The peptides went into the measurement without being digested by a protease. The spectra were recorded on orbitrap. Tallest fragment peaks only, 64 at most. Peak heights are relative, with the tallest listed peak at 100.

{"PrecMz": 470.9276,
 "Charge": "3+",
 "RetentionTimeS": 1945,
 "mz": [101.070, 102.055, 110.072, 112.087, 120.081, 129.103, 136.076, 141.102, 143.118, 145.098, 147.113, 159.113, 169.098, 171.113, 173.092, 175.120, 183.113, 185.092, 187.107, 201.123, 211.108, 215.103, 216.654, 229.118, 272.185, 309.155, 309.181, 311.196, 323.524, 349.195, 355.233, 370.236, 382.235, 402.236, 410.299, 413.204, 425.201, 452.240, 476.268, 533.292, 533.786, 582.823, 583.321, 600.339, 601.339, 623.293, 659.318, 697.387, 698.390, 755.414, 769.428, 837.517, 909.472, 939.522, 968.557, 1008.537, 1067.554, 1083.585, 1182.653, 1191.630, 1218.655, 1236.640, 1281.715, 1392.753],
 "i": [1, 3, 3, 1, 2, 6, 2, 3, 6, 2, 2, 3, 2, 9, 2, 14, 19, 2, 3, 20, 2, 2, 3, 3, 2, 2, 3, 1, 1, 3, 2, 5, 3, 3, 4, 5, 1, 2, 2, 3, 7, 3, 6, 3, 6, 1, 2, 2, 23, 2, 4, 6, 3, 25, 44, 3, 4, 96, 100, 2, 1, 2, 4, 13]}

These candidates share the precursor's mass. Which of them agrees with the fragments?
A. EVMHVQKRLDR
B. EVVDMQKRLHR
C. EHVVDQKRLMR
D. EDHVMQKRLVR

The answer is B, EVVDMQKRLHR. b and y ions matched to peaks: 6 for A, 8 for B, 3 for C and 4 for D.

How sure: high
Fragment matches:
* 101.070 = imm. Q
* 102.055 = a1
* 110.072 = imm. H
* 112.087 = imm. R-NH3
* 175.120 = y1
* 187.107 = internal VD-CO
* 201.123 = a2
* 211.108 = b2-H2O
* 215.103 = internal VD
* 229.118 = b2
* 355.233 = y5++
* 425.201 = b4-H2O
* 476.268 = y7-NH3++
* 533.292 = y8-H2O++
* 533.786 = y8-NH3++
* 582.823 = y9-H2O++
* 583.321 = y9-NH3++
* 837.517 = y6
* 968.557 = y7
* 1083.585 = y8
* 1182.653 = y9
* 1281.715 = y10